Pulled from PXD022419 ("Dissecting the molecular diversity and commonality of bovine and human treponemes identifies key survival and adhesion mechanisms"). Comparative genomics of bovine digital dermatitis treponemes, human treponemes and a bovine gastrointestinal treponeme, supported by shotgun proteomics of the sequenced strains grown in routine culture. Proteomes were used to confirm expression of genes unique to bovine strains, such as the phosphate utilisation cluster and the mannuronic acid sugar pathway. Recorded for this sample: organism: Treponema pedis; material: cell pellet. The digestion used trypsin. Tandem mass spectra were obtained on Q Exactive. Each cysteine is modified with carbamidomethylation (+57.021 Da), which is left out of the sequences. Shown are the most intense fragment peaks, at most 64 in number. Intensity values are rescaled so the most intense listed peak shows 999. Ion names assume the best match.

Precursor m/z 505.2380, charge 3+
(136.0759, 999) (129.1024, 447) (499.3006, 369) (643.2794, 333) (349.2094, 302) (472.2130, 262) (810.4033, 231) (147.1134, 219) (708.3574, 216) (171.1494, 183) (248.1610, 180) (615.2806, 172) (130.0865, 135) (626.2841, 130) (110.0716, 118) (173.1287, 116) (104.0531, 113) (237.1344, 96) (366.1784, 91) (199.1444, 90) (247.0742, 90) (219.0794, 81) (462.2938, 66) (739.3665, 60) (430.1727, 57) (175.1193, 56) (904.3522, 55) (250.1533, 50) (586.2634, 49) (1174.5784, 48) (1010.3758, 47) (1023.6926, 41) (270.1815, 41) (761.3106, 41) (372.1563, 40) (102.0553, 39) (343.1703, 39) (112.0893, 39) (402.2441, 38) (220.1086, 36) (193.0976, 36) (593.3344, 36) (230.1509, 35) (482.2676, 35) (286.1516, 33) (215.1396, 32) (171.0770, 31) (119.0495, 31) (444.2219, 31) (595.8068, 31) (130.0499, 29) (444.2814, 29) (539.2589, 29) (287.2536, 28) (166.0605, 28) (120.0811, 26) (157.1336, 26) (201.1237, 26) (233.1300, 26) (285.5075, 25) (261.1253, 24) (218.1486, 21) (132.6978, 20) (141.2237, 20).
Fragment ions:
147.1134  y1
248.1610  y2
349.2094  y3
462.2938  y4
593.3344  y5
708.3574  y6
286.1516  b2
343.1703  b3
472.2130  b4
586.2634  b5
643.2794  b6
129.1024  y1-H2O
130.0865  y1-NH3
230.1509  y2-H2O
444.2814  y4-H2O
904.3522  b8-NH3
444.2219  a4
215.1396  internal IT
219.0794  internal DM-CO
247.0742  internal DM
102.0553  E immonium
104.0531  M immonium
136.0759  Y immonium
Sequence: REGENGYDMITTK (0.99)
Modifications: none; Theoretical neutral mass: 1512.6879 Da; Matched intensity: 59%; Bonds covered: 11 of 12; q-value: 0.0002; Measured neutral mass: 1512.692 Da; Order taken from the database: R1-E2